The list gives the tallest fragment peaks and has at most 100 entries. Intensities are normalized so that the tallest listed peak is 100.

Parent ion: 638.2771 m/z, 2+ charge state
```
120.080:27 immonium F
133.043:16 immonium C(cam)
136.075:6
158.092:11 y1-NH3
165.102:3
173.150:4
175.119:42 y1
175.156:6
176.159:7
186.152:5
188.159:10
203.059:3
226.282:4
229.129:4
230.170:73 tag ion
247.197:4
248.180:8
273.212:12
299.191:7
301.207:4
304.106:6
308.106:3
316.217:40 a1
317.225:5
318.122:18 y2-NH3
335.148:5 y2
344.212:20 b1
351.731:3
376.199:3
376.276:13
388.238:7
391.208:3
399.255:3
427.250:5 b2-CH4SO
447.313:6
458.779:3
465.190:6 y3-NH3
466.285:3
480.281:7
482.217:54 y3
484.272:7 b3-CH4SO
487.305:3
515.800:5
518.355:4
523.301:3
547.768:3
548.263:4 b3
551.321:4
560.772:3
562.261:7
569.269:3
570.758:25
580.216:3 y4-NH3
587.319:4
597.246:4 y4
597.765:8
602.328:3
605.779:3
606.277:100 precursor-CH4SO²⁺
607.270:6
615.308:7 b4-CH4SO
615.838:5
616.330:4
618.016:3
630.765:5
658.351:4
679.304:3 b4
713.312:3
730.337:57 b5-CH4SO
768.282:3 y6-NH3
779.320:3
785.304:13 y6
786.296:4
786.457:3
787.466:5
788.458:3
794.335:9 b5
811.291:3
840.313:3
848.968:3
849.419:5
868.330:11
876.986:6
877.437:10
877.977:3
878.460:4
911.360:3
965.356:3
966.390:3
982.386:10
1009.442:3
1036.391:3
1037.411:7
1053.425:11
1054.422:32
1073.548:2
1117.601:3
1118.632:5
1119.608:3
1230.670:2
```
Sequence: [TMT6plex]-NM[Oxidation]GMDFC[Carbamidomethyl]R
Chance of being right: 0.99
PTMs: a TMT 6/10/11-plex tag on the N-terminus, oxidation on M2 and carbamidomethylation on C7
Calculated mass: 1274.5409 Da
Intensity explained: 56%
Backbone bonds with an ion: 7 of 7
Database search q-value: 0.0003
Protein: Procollagen-lysine,2-oxoglutarate 5-dioxygenase 2 (PLOD2, O00469)
Organism: Homo sapiens

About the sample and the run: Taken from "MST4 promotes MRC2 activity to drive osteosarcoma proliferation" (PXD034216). Sampled organism(s): Homo sapiens. Experimental condition: strain: SaOS-2; material: osteosarcoma cells; tmt mix: MST4 overexpression and empty vector control, three replicates each. The proteins were cleaved with trypsin. Fragmentation: HCD; instrument: Orbitrap Fusion.